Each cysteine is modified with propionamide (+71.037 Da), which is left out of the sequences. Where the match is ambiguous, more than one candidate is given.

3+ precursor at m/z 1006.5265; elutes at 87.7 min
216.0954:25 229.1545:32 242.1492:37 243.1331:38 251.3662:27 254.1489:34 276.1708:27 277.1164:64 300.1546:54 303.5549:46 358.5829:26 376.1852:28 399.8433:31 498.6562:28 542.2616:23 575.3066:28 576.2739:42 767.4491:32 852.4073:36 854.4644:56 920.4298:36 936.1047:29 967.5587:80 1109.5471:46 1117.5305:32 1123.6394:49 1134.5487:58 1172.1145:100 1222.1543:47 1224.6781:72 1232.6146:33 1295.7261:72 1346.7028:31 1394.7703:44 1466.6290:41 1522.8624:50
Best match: EAVFEVSDTM[Oxidation]SAVLQVATGVISTLQIHR
Estimated confidence: probable
Other possibilities: none
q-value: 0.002
Organism: Bos taurus
Order not shown by the fragments: E1-V3, F4-E5, S7-L14, Q15-V16, G19-V20, T23-R28
Identified fragments:
216.0954 25 ?
229.1545 32 ?
242.1492 37 ?
243.1331 38 ?
251.3662 27 ?
254.1489 34 ?
276.1708 27 ?
277.1164 64 ?
300.1546 54 b3+
303.5549 46 ?
358.5829 26 ?
376.1852 28 internal VFE
399.8433 31 ?
498.6562 28 ?
542.2616 23 ?
575.3066 28 ?
576.2739 42 b5+
767.4491 32 y6+
852.4073 36 ?
854.4644 56 y7+
920.4298 36 ?
936.1047 29 ?
967.5587 80 y8+
1109.5471 46 ?
1117.5305 32 ?
1123.6394 49 y10+
1134.5487 58 ?
1172.1145 100 y22++
1222.1543 47 ?
1224.6781 72 y11+
1232.6146 33 ?
1295.7261 72 y12+
1346.7028 31 ?
1394.7703 44 ?
1466.6290 41 ?
1522.8624 50 y14+

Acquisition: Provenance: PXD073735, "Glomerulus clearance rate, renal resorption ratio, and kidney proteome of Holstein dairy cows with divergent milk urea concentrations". The sample derives from Bos taurus. Protein digestion was performed with trypsin. MS/MS acquired on Q Exactive HF.